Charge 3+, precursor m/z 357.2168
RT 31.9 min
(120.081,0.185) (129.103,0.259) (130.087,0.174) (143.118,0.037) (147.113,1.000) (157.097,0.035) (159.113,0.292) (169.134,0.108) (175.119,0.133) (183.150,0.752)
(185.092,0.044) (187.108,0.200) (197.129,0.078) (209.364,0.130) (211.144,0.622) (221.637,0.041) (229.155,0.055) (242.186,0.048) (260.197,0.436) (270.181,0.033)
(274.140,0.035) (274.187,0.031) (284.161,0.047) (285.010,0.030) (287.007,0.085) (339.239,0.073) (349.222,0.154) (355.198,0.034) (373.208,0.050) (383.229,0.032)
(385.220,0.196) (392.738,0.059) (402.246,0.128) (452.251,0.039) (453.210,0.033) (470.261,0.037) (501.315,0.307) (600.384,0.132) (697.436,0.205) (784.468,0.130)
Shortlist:
1. VSVSPVVQVR: 75%
2. other: 25%
Precursor neutral mass: 1068.629 Da
Ions assigned:
  501.315 y4
  159.113 a2
  697.436 y6
  187.108 b2
  385.220 y3-NH3
  349.222 y6^2
  175.119 y1
  600.384 y5
  784.468 y7
  402.246 y3
  392.738 y7^2
  373.208 b4
  284.161 internal-VSP
  452.251 b5-H2O
  470.261 b5
  274.140 internal-SVS
  355.198 b4-H2O
  383.229 internal-VSPV
  274.187 y2

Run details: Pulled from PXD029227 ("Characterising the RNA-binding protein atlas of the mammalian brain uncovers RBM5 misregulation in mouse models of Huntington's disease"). The sample was prepared from Mus musculus. Conditions of this sample: material: brain hemisphere dissociated cells; genotype: wild type (R6/2 littermate); treatment: UV cross-linked (254 nm); extract: oligo(dT) pull-down of RNA-bound peptides; method: Q Exactive HF, C18 nanoLC, DDA. The peptides result from digestion with trypsin. Fragmentation method: HCD.